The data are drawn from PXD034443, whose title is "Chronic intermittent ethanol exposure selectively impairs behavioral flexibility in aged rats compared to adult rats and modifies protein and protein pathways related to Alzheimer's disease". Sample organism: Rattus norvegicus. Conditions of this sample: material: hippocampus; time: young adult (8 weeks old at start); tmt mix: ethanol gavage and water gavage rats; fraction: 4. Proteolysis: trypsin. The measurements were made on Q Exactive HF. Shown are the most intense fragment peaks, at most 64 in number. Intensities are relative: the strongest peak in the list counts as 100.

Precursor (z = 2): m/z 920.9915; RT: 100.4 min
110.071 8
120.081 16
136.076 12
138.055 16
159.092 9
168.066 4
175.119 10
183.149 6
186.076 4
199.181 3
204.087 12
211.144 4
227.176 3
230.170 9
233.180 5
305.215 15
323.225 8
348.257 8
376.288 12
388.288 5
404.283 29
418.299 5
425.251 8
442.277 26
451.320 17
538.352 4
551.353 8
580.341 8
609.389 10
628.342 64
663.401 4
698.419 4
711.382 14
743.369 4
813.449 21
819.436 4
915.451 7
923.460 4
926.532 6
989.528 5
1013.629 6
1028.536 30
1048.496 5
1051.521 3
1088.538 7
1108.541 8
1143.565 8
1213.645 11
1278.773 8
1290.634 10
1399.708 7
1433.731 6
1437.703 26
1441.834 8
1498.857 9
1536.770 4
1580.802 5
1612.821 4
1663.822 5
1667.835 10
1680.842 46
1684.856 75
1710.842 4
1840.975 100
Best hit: [TMTpro]-VFFDITADGEPLGR (very high)
Mods: a TMTpro tag on the N-terminus; Formula: C78[13C]7H130N18[15N]2O25; Precursor mass error: -0.4 ppm; Explained intensity: 51%; Bonds covered: 9 of 13; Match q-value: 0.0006; Cleavage: one end was not made by the enzyme; Residues the ladder does not order: T6-A7, G9-E10, P11-G13
Fragment ions: immonium F (120.081), y1+ (175.119), cleaved tag (305.215), a1+ (376.288), b1+ (404.283), y4-NH3+ (425.251), y4+ (442.277), b2+ (551.353), y6+ (628.342), b3+ (698.419), y7+ (743.369), b4+ (813.449), y9+ (915.451), b5+ (926.532), y10+ (1028.536), y11+ (1143.565), b8+ (1213.645), y12+ (1290.634), b10+ (1399.708), y13+ (1437.703), precursor+ (1840.975)